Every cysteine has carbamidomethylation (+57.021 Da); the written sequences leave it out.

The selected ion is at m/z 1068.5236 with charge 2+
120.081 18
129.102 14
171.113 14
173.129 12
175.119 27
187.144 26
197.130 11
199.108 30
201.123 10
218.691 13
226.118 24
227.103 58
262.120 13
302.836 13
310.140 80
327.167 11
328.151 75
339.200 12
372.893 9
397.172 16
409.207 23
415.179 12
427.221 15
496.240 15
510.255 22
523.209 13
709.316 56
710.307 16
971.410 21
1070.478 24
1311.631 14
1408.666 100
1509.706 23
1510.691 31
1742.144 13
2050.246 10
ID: LSPETVTPQIVFDSVCGMR [0.99]
Modified residues: only the fixed ones; Calculated monoisotopic mass: 2135.0391 Da; Precursor mass error: -3.0 ppm; Share of listed intensity explained: 76%; Backbone bonds with an ion: 10 of 18; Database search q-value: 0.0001; Source protein: UDP-N-acetylenolpyruvoylglucosamine reductase (murB, B4F1H7); Position in protein: 198-216; Measured neutral mass: 2135.033 Da
Fragment ions:
ion	m/z
y1 +R	175.119
y4 +CGM	523.209
y6 +SV	709.316
y8 +FD	971.410
y9 +V	1070.478
y11 +QI	1311.631
y12 +P	1408.666
y13 +T	1509.706
b2 +LS	201.123
b4 +PE	427.221
b4-H2O	409.207
b5-H2O	510.255
a2	173.129
internal-TP-CO	171.113
internal-TP	199.108
internal-PQ	226.118
internal-PE	227.103
internal-PET-H2O	310.140
internal-TPQ	327.167
internal-PET	328.151
internal-PQI	339.200
Imm-F	120.081

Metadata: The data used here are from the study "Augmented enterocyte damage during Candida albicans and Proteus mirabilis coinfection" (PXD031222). Species listed for the study: Candida albicans and Proteus mirabilis HI4320. Conditions of this sample: strain: HI4320; medium: KBM cell culture medium; treatment: none (unconditioned medium); time: 5 h. Digestion of the proteins employed trypsin. The measurements were made on Q Exactive HF.